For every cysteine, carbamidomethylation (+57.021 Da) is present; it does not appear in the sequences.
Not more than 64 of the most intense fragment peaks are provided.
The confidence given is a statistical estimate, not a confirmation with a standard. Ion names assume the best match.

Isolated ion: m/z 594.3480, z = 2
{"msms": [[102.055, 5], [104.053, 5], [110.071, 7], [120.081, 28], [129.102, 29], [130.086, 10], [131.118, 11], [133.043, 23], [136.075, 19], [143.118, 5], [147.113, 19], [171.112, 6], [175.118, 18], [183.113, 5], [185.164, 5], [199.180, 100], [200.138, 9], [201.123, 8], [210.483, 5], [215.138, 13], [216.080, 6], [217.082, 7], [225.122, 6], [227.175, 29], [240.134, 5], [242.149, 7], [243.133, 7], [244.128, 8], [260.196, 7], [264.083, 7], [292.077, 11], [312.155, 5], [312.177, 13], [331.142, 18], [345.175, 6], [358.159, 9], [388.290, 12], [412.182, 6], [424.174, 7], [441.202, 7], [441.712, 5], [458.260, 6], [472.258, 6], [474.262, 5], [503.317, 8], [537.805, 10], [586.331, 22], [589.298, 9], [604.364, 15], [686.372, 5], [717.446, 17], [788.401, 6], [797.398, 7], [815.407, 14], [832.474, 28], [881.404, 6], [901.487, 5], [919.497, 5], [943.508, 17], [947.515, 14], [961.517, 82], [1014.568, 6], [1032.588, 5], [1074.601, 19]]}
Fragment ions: 147.113 [y1], 260.196 [y2], 388.290 [y3], 503.317 [y4], 604.364 [y5], 717.446 [y6], 832.474 [y7], 961.517 [y8], 1074.601 [y9], 537.805 [y9^2], 227.175 [b2], 129.102 [y1-H2O], 130.086 [y1-NH3], 943.508 [y8-H2O], 472.258 [y8-H2O^2], 199.180 [a2], 215.138 [internal LT], 217.082 [internal TD], 225.122 [internal IE-H2O], 243.133 [internal IE], 244.128 [internal DK], 345.175 [internal TDK], 358.159 [internal IED], 458.260 [internal LTDK], 102.055 [Imm-E]
Sequence: IIEDLTDKLK [99%]
PTMs: none
Calculated monoisotopic mass: 1186.6809 Da
Precursor mass error: +0.5 ppm
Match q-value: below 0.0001
From protein: GRIP and coiled-coil domain-containing protein 2-like (LOC116301995, A0A6P8IJG5)
Location: 977-986
Neutral mass: 1186.681 Da

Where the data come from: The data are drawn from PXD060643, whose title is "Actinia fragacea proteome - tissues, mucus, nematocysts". Material from Actinia fragacea was analysed. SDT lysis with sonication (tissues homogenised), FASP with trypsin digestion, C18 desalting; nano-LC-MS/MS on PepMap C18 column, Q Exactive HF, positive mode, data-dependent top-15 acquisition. Recorded for this sample: material: nematocysts; extract: SDT buffer protein extract, trypsin digest. Proteolysis was carried out with trypsin. Spectra from Q Exactive HF.